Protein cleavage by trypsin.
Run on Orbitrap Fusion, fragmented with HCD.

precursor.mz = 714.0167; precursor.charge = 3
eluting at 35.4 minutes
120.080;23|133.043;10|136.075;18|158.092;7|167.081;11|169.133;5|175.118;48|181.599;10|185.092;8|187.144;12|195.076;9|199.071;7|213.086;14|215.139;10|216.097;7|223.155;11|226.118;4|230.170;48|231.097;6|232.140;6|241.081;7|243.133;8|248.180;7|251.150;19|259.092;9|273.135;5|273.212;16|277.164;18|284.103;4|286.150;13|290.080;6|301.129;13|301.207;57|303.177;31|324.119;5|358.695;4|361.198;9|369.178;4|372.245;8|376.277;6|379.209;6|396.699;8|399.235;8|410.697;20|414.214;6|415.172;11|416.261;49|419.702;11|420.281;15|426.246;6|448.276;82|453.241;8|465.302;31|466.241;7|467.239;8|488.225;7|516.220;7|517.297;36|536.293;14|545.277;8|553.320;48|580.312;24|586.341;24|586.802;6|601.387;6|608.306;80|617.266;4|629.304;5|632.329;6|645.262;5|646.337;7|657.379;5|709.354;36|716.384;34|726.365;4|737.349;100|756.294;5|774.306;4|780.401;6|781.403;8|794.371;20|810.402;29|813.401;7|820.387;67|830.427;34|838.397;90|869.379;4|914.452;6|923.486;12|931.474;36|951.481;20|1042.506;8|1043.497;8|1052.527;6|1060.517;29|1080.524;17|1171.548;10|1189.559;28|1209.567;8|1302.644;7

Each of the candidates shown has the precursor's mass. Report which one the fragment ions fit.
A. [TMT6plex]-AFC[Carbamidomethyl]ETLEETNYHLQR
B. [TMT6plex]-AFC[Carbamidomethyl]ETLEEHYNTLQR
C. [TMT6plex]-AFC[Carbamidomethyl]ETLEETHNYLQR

A, that is, [TMT6plex]-AFC[Carbamidomethyl]ETLEETNYHLQR. Ion types: b and y; matched: 21 for A, 16 for B and 17 for C.

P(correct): 99%
Peaks accounted for: 737.349 -> b4; 838.397 -> b5; 448.276 -> b2; 608.306 -> b3; 820.387 -> b5-18; 301.207 -> b1; 416.261 -> y3; 230.170 -> intact tag; 553.320 -> y4; 175.118 -> y1; 709.354 -> a4; 931.474 -> y7; 716.384 -> y5; 830.427 -> y6; 303.177 -> y2; 810.402 -> a5; 1060.517 -> y8; 1189.559 -> y9; 580.312 -> a3; 120.080 -> immonium F; 951.481 -> b6; 251.150 -> int(HL); 136.075 -> immonium Y; 277.164 -> y4^2; 1080.524 -> b7; 273.212 -> a1; 420.281 -> a2; 213.086 -> int(ET-18); 536.293 -> y4-17; 301.129 -> int(YH); 286.150 -> y2-17; 923.486 -> a6; 187.144 -> int(TL-28); 223.155 -> int(HL-28); 415.172 -> int(NYH); 215.139 -> int(TL); 1171.548 -> y9-18; 133.043 -> immonium C(cam); 259.092 -> int(EE); 243.133 -> int(LE); 1042.506 -> y8-18; 399.235 -> y3-17; 1209.567 -> b8; 1043.497 -> y8-17; 158.092 -> y1-17; 466.241 -> y7^2; 516.220 -> int(TNYH); 1302.644 -> y10; 241.081 -> int(EE-18); 813.401 -> y6-17; 216.097 -> int(TN); 914.452 -> y7-17; 290.080 -> int(C[Carbamidomethyl]E); 1052.527 -> a7; 379.209 -> int(HLQ); 414.214 -> int(YHL); 231.097 -> int(ET); 273.135 -> int(YH-28); 358.695 -> y5^2